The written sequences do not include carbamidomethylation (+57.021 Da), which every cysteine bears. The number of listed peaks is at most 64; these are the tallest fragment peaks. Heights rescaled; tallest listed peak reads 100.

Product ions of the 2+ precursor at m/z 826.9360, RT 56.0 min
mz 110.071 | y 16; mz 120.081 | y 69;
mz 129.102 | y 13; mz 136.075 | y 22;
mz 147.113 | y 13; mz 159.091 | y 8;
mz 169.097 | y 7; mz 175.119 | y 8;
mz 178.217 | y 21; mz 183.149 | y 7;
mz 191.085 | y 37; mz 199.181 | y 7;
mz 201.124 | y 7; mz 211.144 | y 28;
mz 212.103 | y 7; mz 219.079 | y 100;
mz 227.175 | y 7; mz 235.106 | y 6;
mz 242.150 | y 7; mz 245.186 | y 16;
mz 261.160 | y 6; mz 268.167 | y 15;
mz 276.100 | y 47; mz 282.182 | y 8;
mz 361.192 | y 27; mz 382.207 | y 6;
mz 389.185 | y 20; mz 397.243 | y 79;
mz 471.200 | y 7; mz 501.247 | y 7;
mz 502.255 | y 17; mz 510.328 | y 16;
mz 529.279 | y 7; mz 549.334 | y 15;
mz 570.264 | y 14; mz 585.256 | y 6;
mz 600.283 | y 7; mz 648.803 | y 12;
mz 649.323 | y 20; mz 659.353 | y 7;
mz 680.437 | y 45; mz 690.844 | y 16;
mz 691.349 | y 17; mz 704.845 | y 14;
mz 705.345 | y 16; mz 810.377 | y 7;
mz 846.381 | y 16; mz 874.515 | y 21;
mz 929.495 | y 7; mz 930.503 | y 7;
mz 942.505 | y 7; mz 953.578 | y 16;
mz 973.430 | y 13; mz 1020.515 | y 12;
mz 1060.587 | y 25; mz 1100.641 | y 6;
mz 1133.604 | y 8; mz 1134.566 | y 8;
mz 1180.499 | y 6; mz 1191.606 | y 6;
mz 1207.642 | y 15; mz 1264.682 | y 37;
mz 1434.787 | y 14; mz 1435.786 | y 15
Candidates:
1) M[Oxidation]AGLGFWGHPAGPLLL | 99%
Mods: oxidation on M1; Mass error: +1.8 ppm; Backbone bonds with an ion: 7 of 15; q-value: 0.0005; Measured neutral mass: 1651.857 Da; Peptide ends: one end was not made by the enzyme
Identified fragments:
  245.186 y2
  680.437 y7
  874.515 y9
  1060.587 y10
  1264.682 y12
  1434.787 y14
  219.079 b2
  276.100 b3
  389.185 b4
  973.430 b9
  704.845 b14^2+
  227.175 y2-18
  212.103 b3-64
  382.207 b5-64
  529.279 b6-64
  191.085 a2
  361.192 a4
  169.097 int. PA
  183.149 int. PL-28
  211.144 int. PL
  242.150 int. AGL
  268.167 int. GPL
  549.334 int. PAGPLL
  110.071 imm. H
  120.081 imm. F
  159.091 imm. W
  705.345 b14^2+ M+1
  1435.786 y14 M+1

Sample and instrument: Recorded for this sample: run type: standard; material: synthetic tryptic peptide pool. Instrument and fragmentation method: Orbitrap Fusion ETD, HCD. The peptides are synthetic standards.